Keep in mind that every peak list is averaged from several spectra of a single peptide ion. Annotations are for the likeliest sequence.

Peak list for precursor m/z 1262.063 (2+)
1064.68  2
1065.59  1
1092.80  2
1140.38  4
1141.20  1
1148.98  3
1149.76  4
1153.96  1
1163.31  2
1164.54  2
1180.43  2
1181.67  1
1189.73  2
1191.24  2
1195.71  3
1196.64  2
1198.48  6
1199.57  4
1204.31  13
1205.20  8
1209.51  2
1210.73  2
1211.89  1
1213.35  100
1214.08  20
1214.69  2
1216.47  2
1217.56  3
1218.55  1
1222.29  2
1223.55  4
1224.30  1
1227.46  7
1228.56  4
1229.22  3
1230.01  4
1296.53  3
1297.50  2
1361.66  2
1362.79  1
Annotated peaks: 1064.68 = b9, 1065.59 = b9+i, 1213.35 = parent-H3PO4(2+), 1227.46 = b10, 1228.56 = b10+i, 1296.53 = y10, 1297.50 = y10+i
Ranking:
1) KINLC[Carbamidomethyl]NSAYYPHC[Carbamidomethyl]TYS[Phospho]NPLK (tentative, 50%)
2) KINLC[Carbamidomethyl]NSAYYPHC[Carbamidomethyl]T[Phospho]YSNPLK (doubtful, 35%)
The fragments leave the site open.

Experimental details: Sample species: Plasmodium falciparum. The peptide ions were fragmented by CID. Fragment m/z values are accurate only to about 0.5.